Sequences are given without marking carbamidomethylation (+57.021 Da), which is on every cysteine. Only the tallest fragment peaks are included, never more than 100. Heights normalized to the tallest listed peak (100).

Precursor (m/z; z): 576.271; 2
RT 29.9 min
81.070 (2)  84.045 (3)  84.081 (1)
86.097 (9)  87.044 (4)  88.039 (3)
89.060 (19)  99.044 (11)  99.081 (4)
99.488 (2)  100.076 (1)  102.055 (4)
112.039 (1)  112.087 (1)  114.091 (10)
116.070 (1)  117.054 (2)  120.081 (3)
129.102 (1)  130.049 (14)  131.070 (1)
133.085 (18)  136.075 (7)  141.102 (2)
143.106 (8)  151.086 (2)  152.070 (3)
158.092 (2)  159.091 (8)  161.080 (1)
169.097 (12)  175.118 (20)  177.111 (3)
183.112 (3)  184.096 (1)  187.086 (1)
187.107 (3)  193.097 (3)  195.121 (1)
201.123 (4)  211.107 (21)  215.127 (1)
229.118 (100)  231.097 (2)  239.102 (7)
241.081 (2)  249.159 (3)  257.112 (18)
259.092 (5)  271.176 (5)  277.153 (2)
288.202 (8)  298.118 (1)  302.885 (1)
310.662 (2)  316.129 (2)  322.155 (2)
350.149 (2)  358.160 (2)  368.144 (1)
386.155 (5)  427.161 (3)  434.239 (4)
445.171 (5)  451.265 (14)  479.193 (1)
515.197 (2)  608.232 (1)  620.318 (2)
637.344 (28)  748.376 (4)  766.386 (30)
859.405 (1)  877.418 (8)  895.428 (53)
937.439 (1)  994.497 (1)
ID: (+42.01)-DVEEWYIR (0.85); else none of these (0.15)
Modifications: acetylation on the N-terminus
Formula: C53H74N12O17
Monoisotopic mass: 1150.5295 Da
Backbone bonds with an ion: 7 of 7
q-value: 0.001
Neutral mass: 1150.527 Da
Ion assignments: 175.118 = y1, 288.202 = y2, 451.265 = y3, 637.344 = y4, 766.386 = y5, 895.428 = y6, 994.497 = y7, 257.112 = b2, 386.155 = b3, 515.197 = b4, 158.092 = y1-NH3, 271.176 = y2-NH3, 434.239 = y3-NH3, 620.318 = y4-NH3, 310.662 = y4-NH3++, 748.376 = y5-H2O, 877.418 = y6-H2O, 239.102 = b2-H2O, 368.144 = b3-H2O, 130.049 = a1, 229.118 = a2, 358.160 = a3, 231.097 = int. EE-CO, 241.081 = int. EE-H2O, 249.159 = int. YI-CO, 259.092 = int. EE, 277.153 = int. YI, 298.118 = int. EW-H2O, 316.129 = int. EW, 322.155 = int. WY-CO, 350.149 = int. WY, 427.161 = int. EEW-H2O, 445.171 = int. EEW, 479.193 = int. EWY, 608.232 = int. EEWY, 84.045 = imm E-H2O, 86.097 = imm L/I, 88.039 = imm D, 102.055 = imm E, 112.087 = imm R-NH3, 136.075 = imm Y, 159.091 = imm W

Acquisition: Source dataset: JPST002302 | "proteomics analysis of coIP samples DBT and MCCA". Sampled organism(s): Mus musculus. Sample conditions: treatment: anti-MCCA antibody pull-down. The peptides result from digestion with trypsin. Run on Q Exactive, fragmented with HCD.